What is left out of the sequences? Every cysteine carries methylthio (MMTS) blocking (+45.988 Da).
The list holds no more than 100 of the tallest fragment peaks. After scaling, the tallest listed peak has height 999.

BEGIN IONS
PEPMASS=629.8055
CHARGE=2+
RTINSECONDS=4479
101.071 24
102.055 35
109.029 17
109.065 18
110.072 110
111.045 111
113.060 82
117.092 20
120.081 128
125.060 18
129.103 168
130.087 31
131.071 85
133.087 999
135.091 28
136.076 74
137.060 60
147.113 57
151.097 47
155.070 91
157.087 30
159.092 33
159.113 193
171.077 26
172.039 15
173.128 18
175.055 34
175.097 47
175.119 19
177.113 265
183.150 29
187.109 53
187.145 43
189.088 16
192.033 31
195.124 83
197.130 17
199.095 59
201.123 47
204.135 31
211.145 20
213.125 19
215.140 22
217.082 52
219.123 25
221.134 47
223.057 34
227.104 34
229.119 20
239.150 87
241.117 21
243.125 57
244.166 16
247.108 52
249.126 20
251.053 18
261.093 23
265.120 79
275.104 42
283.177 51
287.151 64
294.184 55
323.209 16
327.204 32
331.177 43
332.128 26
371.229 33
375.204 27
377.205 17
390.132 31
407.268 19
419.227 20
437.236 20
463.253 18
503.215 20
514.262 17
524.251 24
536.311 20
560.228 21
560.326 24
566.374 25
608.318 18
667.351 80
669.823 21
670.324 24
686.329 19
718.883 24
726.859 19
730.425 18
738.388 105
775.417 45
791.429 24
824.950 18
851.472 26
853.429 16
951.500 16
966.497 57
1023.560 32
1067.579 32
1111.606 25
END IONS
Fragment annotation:
* 102.055 = a1
* 120.081 = immonium F
* 129.103 = y1-H2O
* 130.087 = y1-NH3
* 136.076 = immonium Y
* 147.113 = y1
* 265.120 = a2
* 275.104 = b2-H2O
* 294.184 = y2
* 390.132 = b3-H2O
* 407.268 = y3
* 503.215 = b4-H2O
* 536.311 = y4
* 667.351 = y5
* 738.388 = y6
* 851.472 = y7
* 966.497 = y8
What it could be:
1. EYDLAMEIFK	confident
Modified residues: none
Theoretical neutral mass: 1257.5951 Da
Matched intensity: 20%
Bond coverage: 8 of 9
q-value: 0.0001
Source protein: MIOREX complex component 1 (MRX1, P40050)
Protein positions: 427-436
Neutral mass: 1257.596 Da
Stretches of unproven order: E1-Y2

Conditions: Organism(s): Saccharomyces cerevisiae. Sample conditions: material: mitochondria; method: Orbitrap Exploris 480, DDA positive mode. Digestion enzyme: trypsin.